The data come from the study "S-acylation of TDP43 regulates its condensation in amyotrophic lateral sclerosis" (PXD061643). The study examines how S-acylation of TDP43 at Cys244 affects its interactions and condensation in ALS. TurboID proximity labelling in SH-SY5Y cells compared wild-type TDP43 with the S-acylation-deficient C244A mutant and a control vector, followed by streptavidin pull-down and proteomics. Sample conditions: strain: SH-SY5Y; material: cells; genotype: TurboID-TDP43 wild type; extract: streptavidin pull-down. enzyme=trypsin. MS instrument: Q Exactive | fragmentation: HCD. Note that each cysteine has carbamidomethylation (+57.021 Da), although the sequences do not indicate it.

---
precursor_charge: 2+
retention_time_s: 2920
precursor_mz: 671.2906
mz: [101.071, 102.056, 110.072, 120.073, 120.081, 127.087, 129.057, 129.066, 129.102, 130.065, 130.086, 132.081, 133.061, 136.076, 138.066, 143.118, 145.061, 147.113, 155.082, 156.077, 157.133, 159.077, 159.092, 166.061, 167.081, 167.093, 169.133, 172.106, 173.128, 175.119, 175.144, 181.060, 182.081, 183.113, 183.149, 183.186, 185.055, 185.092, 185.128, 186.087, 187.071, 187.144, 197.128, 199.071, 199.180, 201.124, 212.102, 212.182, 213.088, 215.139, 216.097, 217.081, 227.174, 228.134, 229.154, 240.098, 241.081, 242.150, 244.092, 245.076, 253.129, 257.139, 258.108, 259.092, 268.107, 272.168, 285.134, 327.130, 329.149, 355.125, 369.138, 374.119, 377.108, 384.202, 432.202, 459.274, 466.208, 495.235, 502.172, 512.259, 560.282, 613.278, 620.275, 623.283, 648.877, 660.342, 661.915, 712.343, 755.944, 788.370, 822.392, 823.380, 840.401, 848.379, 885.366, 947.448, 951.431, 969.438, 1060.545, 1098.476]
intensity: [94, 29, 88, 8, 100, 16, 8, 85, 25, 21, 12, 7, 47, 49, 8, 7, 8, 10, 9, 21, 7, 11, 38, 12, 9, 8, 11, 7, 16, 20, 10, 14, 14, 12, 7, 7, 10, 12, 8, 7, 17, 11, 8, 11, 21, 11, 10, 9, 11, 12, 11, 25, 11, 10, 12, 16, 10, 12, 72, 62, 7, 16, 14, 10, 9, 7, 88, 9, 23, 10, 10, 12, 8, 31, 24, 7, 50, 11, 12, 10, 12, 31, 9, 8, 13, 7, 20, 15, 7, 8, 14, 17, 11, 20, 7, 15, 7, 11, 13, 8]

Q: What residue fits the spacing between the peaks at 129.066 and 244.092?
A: The two peaks differ by 115.026; this matches aspartate (D), residue mass 115.027.

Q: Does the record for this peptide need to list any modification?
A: No, none.

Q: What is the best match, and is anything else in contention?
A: GADEEQVFHFY (firm, 99%)

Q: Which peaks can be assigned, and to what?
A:
* 120.081 = F immonium
* 101.071 = a2
* 110.072 = H immonium
* 129.066 = b2
* 244.092 = b3
* 466.208 = y3
* 136.076 = Y immonium
* 384.202 = internal-VFH
* 613.278 = y4
* 102.056 = E immonium
* 432.202 = internal-FHF
* 329.149 = y2
* 823.380 = y6-NH3
* 712.343 = y5
* 182.081 = y1
* 374.119 = internal-DEE
* 502.172 = b5
* 969.438 = y7
* 840.401 = y6
* 216.097 = a3
* 512.259 = internal-QVFH
* 355.125 = b4-H2O
* 1098.476 = y8
* 951.431 = y7-H2O

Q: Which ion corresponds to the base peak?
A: You are looking at F immonium at m/z 120.081, which corresponds to the immonium ion of phenylalanine.